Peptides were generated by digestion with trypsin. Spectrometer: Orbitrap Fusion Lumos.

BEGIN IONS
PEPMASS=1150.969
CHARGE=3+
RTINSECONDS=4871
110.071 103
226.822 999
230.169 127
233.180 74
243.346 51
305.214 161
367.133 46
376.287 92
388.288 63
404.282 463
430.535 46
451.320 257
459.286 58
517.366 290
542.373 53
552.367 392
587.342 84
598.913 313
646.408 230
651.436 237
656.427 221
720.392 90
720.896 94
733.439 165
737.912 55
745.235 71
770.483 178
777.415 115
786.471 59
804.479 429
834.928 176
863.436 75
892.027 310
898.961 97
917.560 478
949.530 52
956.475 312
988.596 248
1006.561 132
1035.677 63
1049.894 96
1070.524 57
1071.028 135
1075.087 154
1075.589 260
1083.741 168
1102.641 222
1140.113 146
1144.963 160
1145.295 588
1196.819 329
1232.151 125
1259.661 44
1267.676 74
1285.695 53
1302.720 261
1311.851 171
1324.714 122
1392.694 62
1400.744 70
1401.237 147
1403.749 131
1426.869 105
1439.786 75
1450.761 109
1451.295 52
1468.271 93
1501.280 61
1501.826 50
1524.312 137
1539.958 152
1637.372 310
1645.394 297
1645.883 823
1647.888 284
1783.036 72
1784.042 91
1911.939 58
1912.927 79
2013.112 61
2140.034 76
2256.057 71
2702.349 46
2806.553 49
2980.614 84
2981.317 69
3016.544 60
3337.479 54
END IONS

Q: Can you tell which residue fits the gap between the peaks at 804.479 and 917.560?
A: Between the peaks lies a gap of 113.081, matching leucine or isoleucine (L/I), for which the residue mass is 113.084.

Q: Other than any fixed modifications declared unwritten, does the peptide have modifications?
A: Yes - a TMTpro tag on the N-terminus, a TMTpro tag on K21 and a TMTpro tag on K24.

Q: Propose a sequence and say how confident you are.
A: [TMTpro]-VLESAIANAEHNDGADIDDLK[TMTpro]VTK[TMTpro]
Confidence in the match: confident

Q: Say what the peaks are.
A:
| m/z | ion |
|---|---|
| 110.071 | immonium H |
| 305.214 | tag ion |
| 367.133 | int HND |
| 376.287 | a1 |
| 404.282 | b1 |
| 451.320 | y1 |
| 517.366 | b2 |
| 542.373 | y4++ |
| 552.367 | y2 |
| 598.913 | y5++ |
| 646.408 | b3 |
| 651.436 | y3 |
| 656.427 | y6++ |
| 720.392 | b11++ |
| 720.896 | b11++ M+1 |
| 733.439 | b4 |
| 770.483 | y8++ |
| 777.415 | b12++ |
| 786.471 | b5-H2O |
| 804.479 | b5 |
| 834.928 | b13++ |
| 863.436 | b14++ |
| 892.027 | y11++ |
| 898.961 | b15++ |
| 917.560 | b6 |
| 949.530 | y12++ |
| 956.475 | b16++ |
| 988.596 | b7 |
| 1006.561 | y13++ |
| 1070.524 | b18++ |
| 1071.028 | b18++ M+1 |
| 1075.087 | y14++ |
| 1075.589 | y14++ M+1 |
| 1083.741 | y4 |
| 1102.641 | b8 |
| 1144.963 | prec-H2O+++ |
| 1145.295 | prec-NH3+++ |
| 1196.819 | y5 |
| 1232.151 | y17++ |
| 1267.676 | y18++ |
| 1285.695 | b10-NH3 |
| 1302.720 | b10 |
| 1311.851 | y6 |
| 1400.744 | b21++ |
| 1401.237 | b21++ M+1 |
| 1426.869 | y7 |
| 1439.786 | b11 |
| 1524.312 | y23++ |
| 1539.958 | y8 |
| 1783.036 | y11 |
| 1784.042 | y11 M+1 |
| 1911.939 | b16 |
| 1912.927 | b16 M+1 |
| 2140.034 | b18 |

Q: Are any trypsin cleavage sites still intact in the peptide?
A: Missed cleavages: 1; C-terminal to K21.

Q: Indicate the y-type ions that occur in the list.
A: y1, y2, y3, y4, y5, y6, y7, y8, y11, y12, y13, y14, y17, y18 and y23.

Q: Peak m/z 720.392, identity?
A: m/z 720.392 is b11++: the first 11 residues (VLESAIANAEH), charge 2+.